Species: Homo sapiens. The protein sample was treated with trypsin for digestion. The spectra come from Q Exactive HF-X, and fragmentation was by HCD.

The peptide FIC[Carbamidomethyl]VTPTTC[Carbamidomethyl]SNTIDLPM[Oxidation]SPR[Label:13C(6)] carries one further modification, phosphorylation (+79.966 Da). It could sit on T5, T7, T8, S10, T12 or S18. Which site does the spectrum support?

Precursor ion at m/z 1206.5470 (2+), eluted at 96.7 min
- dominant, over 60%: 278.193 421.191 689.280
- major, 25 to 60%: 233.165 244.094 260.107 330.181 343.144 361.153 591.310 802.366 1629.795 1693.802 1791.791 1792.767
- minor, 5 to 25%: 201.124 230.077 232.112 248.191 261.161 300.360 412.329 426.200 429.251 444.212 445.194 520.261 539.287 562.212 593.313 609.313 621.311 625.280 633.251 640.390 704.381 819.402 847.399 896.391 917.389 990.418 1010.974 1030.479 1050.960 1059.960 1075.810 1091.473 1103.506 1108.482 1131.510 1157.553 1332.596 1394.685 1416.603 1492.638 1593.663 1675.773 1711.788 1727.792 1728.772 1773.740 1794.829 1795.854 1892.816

Fits S18, not T12: y5 at 689.280, y6 at 802.366 and y7 at 917.389. A fit to y5 at 689.280, y6 at 802.366 and y7 at 917.389 is obtained with S18 and not with S10. Compatible with y5 at 689.280, y6 at 802.366 and y7 at 917.389: S18. Not compatible: T8. Site = S18; peptide = FIC[Carbamidomethyl]VTPTTC[Carbamidomethyl]SNTIDLPM[Oxidation]S[Phospho]PR[Label:13C(6)].

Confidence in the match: secure, 99%
Ions assigned: 278.193: y2, 445.194: y3, 689.280: y5, 802.366: y6, 917.389: y7, 1030.479: y8, 1131.510: y9, 1332.596: y11, 1492.638: y12, 1593.663: y13, 1791.791: y15, 896.391: y15^2, 1892.816: y16, 261.161: b2, 421.191: b3, 520.261: b4, 621.311: b5, 819.402: b7, 591.310: y5-98, 625.280: y5-64, 704.381: y6-98, 1693.802: y15-98, 1727.792: y15-64, 1773.740: y15-18, 847.399: y15-98^2, 1794.829: y16-98, 233.165: a2, 593.313: a5, 1157.553: prec-98^2, 201.124: internal VT, 232.112: internal C[Carbamidomethyl]V-28, 260.107: internal C[Carbamidomethyl]V, 343.144: internal C[Carbamidomethyl]VT-18, 361.153: internal C[Carbamidomethyl]VT, 444.212: internal NTID